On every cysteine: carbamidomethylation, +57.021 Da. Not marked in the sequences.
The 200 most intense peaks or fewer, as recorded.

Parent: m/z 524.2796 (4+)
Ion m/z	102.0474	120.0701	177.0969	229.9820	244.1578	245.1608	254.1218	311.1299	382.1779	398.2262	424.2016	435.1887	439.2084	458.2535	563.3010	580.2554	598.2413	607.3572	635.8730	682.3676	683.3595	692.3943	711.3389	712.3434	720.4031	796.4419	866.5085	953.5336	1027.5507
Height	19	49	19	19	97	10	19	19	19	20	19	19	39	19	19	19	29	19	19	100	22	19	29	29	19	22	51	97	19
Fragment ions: 682.3676 is y6 | 398.2262 is y7++ | 953.5336 is y9 | 692.3943 is y13++ | 382.1779 is b3 | 598.2413 is b5 | 711.3389 is b6 | 435.1887 is internal FASE | 439.2084 is internal GHPF
Candidate sequences:
- YFASEIIGFLSAIGHPFPK (90%)
Formula: C103H148N22O25
Share of listed intensity explained: 41%
Bond coverage: 6 of 18

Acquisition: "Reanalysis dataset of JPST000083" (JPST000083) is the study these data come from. Sampled organism(s): Homo sapiens. Deep proteome profiling of a human induced pluripotent stem cell line by single-shot LC-MS/MS on a two-meter monolithic silica C18 capillary column without prefractionation. there are no experimental groups. Experimental condition: strain: 414C2 induced pluripotent stem cell line; material: cells. Digest: trypsin. Mass spectrometer: TripleTOF 5600.